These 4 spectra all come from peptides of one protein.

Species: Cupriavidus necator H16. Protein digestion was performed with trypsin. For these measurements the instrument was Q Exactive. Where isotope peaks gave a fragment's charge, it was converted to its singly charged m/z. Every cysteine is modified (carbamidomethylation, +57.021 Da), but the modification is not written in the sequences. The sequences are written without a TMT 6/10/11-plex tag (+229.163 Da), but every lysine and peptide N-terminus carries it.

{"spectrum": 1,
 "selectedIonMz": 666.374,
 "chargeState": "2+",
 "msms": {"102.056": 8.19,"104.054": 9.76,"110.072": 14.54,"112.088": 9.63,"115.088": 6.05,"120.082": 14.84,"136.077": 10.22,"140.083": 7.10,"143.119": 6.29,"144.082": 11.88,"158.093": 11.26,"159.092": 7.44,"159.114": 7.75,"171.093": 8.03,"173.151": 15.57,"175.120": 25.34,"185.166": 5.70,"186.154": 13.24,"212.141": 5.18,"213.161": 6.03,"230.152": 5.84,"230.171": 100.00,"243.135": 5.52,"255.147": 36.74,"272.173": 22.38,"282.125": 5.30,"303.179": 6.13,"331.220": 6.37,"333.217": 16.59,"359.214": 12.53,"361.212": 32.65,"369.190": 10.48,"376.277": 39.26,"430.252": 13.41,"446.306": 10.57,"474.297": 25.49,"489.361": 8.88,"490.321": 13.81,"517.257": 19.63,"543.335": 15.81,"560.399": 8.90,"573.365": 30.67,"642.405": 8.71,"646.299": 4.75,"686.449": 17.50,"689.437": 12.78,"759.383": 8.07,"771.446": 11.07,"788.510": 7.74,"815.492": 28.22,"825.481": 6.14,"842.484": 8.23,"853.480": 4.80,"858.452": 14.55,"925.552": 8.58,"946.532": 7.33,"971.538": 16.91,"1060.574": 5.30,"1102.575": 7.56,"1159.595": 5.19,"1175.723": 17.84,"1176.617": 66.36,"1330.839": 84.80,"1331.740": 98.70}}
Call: MIVIEMNPR
Confidence: 0.99
Peak labels: imm(E) 102.06, imm(M) 104.05, imm(R-17) 112.09, y1-17 158.09, y1 175.12, intact tag 230.17, y2-17 255.15, y2 272.17, a1 333.22, b1 361.21, y3-17 369.19, b2 474.30, y4 517.26, b3 573.37, y5 646.30, b4 686.45, y6 759.38, b5 815.49, y7 858.45, b6 946.53, y8 971.54, b7 1060.57, precursor 1331.74

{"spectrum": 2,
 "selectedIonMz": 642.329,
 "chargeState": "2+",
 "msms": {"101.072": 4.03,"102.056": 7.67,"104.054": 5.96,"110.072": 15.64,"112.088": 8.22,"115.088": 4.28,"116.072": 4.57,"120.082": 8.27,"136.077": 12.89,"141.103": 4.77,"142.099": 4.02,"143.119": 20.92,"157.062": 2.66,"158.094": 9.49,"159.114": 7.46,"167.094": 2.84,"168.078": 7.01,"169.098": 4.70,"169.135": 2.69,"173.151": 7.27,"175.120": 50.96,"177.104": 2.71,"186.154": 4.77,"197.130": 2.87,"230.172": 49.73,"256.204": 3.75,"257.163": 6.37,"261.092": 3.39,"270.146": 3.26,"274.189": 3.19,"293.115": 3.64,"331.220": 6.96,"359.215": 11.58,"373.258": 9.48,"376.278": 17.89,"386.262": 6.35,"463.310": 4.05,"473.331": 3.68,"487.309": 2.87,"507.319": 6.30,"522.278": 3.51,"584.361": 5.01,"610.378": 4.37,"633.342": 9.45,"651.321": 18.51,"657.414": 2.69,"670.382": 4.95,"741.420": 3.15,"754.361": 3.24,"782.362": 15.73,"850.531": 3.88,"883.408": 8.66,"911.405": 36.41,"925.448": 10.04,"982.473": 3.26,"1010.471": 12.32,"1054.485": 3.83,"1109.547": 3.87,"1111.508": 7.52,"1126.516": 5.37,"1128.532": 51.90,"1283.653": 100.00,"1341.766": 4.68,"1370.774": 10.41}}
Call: EYEMEVVR
Confidence: 0.99
Peak labels: imm(E) 102.06, imm(M) 104.05, imm(R-17) 112.09, imm(Y) 136.08, y1-17 158.09, y1 175.12, intact tag 230.17, y2-17 257.16, y2 274.19, a1 331.22, b1 359.22, y3 373.26, b2 522.28, y5 633.34, b3 651.32, b4 782.36, a5 883.41, b5 911.41, y7 925.45, a6 982.47, b6 1010.47, b7 1109.55, precursor 1283.65

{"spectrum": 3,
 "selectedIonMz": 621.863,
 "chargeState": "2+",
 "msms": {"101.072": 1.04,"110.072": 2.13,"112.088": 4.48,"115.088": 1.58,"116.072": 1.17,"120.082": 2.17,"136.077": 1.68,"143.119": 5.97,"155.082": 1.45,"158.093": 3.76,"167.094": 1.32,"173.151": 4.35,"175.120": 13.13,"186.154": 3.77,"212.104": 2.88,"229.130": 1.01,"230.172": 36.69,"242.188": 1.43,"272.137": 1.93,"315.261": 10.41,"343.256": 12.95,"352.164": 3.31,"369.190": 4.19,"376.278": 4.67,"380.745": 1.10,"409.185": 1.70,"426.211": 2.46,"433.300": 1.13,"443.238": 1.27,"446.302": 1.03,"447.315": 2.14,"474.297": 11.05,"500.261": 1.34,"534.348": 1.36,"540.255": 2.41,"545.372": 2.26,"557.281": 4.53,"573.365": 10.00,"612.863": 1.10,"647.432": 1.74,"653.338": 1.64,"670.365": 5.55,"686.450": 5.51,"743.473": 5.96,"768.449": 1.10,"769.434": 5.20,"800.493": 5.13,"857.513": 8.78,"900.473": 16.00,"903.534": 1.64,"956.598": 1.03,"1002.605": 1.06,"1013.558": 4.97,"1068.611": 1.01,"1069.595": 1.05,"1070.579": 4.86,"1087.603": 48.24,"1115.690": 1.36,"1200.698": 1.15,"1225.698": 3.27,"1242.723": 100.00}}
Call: IMVLGGGPNR
Confidence: 0.99
Peak labels: imm(R-17) 112.09, y1-17 158.09, y1 175.12, internal GGP 212.10, intact tag 230.17, y2-17 272.14, a1 315.26, b1 343.26, y3-17 369.19, y4-17 426.21, y4 443.24, a2 446.30, b2 474.30, y5 500.26, y6-17 540.26, a3 545.37, y6 557.28, b3 573.37, precursor-18^2+ 612.86, y7-17 653.34, y7 670.37, b4 686.45, b5 743.47, y8 769.43, b6 800.49, b7 857.51, y9 900.47, b9 1068.61, precursor 1242.72

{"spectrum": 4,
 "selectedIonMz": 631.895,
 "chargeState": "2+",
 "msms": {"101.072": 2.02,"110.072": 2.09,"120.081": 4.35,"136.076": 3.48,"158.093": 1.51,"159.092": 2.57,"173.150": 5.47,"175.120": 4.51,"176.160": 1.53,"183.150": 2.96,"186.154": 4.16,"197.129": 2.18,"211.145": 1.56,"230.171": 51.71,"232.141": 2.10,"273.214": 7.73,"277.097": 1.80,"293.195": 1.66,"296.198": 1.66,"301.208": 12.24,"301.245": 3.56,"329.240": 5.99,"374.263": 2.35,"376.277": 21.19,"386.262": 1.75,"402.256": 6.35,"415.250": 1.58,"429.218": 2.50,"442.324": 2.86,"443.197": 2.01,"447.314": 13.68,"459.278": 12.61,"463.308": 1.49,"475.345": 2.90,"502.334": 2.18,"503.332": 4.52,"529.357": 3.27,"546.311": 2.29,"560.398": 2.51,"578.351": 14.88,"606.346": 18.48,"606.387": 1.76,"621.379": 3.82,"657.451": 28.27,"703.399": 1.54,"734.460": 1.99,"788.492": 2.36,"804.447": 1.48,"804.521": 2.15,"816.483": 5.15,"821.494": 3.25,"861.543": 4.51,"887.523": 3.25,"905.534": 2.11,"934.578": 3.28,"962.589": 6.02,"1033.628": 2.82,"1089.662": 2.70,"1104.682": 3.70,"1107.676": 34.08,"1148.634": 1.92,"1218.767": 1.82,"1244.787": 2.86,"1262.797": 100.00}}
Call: ATGFPIAK
Confidence: 0.99
Peak labels: imm(F) 120.08, intact tag 230.17, a1 273.21, b1 301.21, a2 374.26, y1 376.28, b2 402.26, y2 447.31, b3 459.28, y3 560.40, a4 578.35, b4 606.35, y4 657.45, b5 703.40, a6 788.49, y5 804.52, b6 816.48, y6 861.54, b7 887.52, y7 962.59, precursor 1262.80

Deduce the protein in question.
Carbamoyl phosphate synthase large chain (carB2, Q0K8Y0).

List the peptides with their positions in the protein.
EYEMEVVR (222-229), MIVIEMNPR (302-310), ATGFPIAK (321-328), IMVLGGGPNR (566-575).

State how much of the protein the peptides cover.
3% (35 of 1082 residues).